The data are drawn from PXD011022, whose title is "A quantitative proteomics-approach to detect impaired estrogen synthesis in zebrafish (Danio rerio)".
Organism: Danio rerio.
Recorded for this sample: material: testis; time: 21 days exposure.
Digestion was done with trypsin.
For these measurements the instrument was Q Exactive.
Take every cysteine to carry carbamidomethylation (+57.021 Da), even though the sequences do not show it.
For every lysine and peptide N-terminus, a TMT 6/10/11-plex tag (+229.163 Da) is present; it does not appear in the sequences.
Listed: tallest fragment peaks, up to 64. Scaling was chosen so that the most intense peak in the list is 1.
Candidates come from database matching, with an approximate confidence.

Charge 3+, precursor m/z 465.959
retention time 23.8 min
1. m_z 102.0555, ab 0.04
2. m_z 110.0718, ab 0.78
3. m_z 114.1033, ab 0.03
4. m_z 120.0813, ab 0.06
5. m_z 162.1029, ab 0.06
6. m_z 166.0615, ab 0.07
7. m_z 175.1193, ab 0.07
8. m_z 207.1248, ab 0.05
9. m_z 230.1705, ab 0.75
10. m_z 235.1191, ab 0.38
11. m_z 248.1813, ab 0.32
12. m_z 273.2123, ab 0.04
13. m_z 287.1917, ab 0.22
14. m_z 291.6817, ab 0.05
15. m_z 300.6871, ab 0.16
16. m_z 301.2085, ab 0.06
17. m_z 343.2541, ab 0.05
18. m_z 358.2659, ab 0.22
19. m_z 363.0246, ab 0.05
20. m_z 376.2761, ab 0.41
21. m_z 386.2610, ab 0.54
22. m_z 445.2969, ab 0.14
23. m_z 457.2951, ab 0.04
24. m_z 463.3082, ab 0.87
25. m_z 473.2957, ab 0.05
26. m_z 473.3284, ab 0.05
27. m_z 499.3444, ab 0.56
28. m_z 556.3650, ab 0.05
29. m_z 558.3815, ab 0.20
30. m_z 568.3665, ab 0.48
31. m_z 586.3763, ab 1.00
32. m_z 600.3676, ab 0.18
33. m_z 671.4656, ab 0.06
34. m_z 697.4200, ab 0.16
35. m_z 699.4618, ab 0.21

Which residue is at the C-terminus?
Lysine, symbol K.

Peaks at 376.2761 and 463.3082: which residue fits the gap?
The two peaks differ by 87.0321; this matches serine (S), residue mass 87.0320.

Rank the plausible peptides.
GVLSLPHSK - 99%

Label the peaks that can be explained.
H immonium 110.0718, PH-CO internal 207.1248, whole tag 230.1705, PH internal 235.1191, b1 287.1917, y3-H2O^2 291.6817, y3^2 300.6871, a2 358.2659, y1 376.2761, b2 386.2610, y2-H2O 445.2969, y2 463.3082, b3 499.3444, a4 558.3815, b4-H2O 568.3665, b4 586.3763, y3 600.3676, a5 671.4656, y4 697.4200, b5 699.4618

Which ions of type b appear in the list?
b1, b2, b3, b4 and b5.